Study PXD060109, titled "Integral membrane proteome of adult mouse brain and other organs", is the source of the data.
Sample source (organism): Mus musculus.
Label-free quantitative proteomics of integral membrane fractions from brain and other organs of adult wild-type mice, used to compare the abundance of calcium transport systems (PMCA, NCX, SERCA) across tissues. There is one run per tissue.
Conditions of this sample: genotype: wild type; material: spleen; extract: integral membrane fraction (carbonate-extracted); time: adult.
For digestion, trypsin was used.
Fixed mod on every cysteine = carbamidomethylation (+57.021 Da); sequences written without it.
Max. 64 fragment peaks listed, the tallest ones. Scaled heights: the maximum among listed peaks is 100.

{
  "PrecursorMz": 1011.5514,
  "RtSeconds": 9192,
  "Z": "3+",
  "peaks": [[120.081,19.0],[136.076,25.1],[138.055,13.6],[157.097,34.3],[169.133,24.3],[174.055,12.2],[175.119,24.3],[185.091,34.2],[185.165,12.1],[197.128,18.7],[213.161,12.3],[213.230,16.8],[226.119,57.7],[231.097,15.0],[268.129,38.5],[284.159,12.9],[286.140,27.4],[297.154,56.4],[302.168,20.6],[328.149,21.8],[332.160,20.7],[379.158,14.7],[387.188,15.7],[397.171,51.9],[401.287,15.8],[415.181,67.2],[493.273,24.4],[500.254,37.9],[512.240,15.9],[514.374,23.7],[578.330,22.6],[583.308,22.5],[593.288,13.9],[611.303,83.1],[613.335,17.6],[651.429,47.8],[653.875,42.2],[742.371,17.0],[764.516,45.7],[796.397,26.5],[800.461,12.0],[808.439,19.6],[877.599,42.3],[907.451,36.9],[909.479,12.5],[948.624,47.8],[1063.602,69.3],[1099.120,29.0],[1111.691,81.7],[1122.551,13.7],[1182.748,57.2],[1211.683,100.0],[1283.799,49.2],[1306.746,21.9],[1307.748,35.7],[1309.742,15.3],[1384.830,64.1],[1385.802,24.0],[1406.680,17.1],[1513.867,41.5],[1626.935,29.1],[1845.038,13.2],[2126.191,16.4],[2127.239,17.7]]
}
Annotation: 175.119 y1 +R, 401.287 y3 +LL, 514.374 y4 +L, 651.429 y5 +H, 764.516 y6 +L, 877.599 y7 +L, 948.624 y8 +A, 1111.691 y9 +Y, 1182.748 y10 +A, 1283.799 y11 +T, 1384.830 y12 +T, 1513.867 y13 +E, 1626.935 y14 +I, 1845.038 y15 +W(+31.99), 2126.191 y18 +PAL, 1063.602 y18²⁺, 1099.120 y19²⁺ +A, 1211.683 y21²⁺ +PQ, 1309.742 y23²⁺ +PV, 185.091 b2 +SP, 286.140 b3 +T, 415.181 b4 +E, 512.240 b5 +P, 611.303 b6 +V, 907.451 b9 +PQA, 1406.680 b13, 268.129 b3-H2O, 397.171 b4-H2O, 593.288 b6-H2O, 157.097 a2, 387.188 a4, 583.308 a6, 169.133 int(PV-CO), 197.128 int(PV), 226.119 int(PQ), 231.097 int(TE), 297.154 int(PQA), 328.149 int(PTE), 332.160 int(LW(+31.99)), 493.273 int(PVPQA), 500.254 int(PALW(+31.99)), 578.330 int(PQAPAL), 613.335 int(PALW(+31.99)I), 742.371 int(PALW(+31.99)IE), 136.076 Imm-Y
Likeliest peptide: SPTEPVPQAPALW(+31.99)IETTAYALLHLLLR
Estimated confidence: probable, 85%
Alternative assignments: other (outside chance, 15%)
Molecular formula: C141H222N34O40 | Explained intensity: 82% | Bond coverage: 21 of 26 | Order not fixed by the main ion series: S1-P2, P7-Q8, P10-L12